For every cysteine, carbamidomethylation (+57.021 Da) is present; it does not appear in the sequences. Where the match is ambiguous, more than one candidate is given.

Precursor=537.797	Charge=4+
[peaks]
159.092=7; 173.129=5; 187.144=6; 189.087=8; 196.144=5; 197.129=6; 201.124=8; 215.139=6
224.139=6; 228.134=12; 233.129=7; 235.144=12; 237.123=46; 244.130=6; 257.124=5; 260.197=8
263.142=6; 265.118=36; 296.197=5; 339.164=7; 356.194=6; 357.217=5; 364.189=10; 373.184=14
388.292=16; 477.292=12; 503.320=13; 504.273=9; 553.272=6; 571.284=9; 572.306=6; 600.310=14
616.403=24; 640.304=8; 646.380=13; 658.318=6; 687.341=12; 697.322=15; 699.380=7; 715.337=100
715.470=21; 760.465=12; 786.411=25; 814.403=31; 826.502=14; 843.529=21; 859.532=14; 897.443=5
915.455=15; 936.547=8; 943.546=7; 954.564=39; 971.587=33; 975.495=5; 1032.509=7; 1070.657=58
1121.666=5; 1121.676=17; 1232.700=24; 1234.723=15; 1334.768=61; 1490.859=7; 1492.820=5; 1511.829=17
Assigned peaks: 260.20 [y2] | 388.29 [y3] | 503.32 [y4] | 616.40 [y5] | 715.47 [y6] | 843.53 [y7] | 971.59 [y8] | 1070.66 [y9] | 1334.77 [y11] | 1490.86 [y13] | 373.18 [b3] | 571.28 [b5] | 658.32 [b6] | 715.34 [b7] | 814.40 [b8] | 915.46 [b9] | 826.50 [y7-NH3] | 954.56 [y8-NH3] | 477.29 [y8-H2O++] | 553.27 [b5-H2O] | 640.30 [b6-H2O] | 697.32 [b7-H2O] | 897.44 [b9-H2O] | 189.09 [a2] | 687.34 [a7] | 786.41 [a8] | 173.13 [int(VT-CO)] | 201.12 [int(VT)] | 228.13 [int(VQ)] | 237.12 [int(TY-CO)] | 244.13 [int(DK)] | 257.12 [int(QQ)] | 265.12 [int(TY)] | 356.19 [int(VQQ)] | 364.19 [int(VTY)]
Ranked matches:
- DTRPTSGVTYVQQVIDKLK (secure)
Chemical formula: C94H158N26O31; Monoisotopic mass: 2147.1586 Da; Explained intensity: 73%; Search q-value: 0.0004; From protein: 2,3-bisphosphoglycerate-independent phosphoglycerate mutase (NEMVEDRAFT_v1g183697, A7RZB7); Location: 158-176; Protein's organism: Nematostella vectensis; Measured neutral mass: 2147.159 Da

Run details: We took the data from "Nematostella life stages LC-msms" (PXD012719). Origin (species): Nematostella vectensis. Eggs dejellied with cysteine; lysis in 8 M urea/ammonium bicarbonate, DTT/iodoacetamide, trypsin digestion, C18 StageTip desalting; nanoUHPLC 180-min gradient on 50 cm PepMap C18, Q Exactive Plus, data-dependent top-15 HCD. The proteins were cleaved with trypsin. Note that fragments of known charge are reported as if singly charged.